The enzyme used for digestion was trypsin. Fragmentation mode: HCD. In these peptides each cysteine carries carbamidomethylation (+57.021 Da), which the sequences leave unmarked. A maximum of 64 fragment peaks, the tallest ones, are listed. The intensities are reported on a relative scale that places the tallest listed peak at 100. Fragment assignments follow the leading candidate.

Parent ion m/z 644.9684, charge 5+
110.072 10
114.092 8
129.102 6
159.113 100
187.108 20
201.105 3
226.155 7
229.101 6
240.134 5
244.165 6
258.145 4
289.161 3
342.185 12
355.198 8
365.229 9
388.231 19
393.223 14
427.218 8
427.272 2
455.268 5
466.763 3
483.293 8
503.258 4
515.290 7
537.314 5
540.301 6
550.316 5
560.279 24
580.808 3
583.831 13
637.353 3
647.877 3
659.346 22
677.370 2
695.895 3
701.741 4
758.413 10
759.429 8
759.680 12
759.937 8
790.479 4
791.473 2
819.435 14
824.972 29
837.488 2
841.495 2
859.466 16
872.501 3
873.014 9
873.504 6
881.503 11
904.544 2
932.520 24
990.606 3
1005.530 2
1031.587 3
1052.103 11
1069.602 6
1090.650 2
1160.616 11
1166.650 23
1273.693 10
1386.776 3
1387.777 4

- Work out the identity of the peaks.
  289.161 y3, 388.231 y4, 503.258 y5, 560.279 y6, 659.346 y7, 758.413 y8, 859.466 y9, 1069.602 y11, 1166.650 y12, 583.831 y12++, 647.877 y13++, 824.972 y16++, 550.316 y16+++, 1052.103 y20++, 701.741 y20+++, 187.108 b2, 258.145 b3, 1005.530 b10, 872.501 y17-H2O++, 240.134 b3-H2O, 159.113 a2, 201.105 internal PM-CO, 226.155 internal PK, 229.101 internal PM, 342.185 internal IPM, 355.198 internal PKE, 393.223 internal AAIH, 427.218 internal PSLE, 455.268 internal IPML, 483.293 internal PKEK, 540.301 internal PSLEI, 637.353 internal PSLEIP, 110.072 Imm-H

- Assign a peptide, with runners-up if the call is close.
  1. SVAAIHPSLEIPMLIPKEKPPITVVGDVGGR: 99%

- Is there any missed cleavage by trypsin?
  Yes, 1: after K17.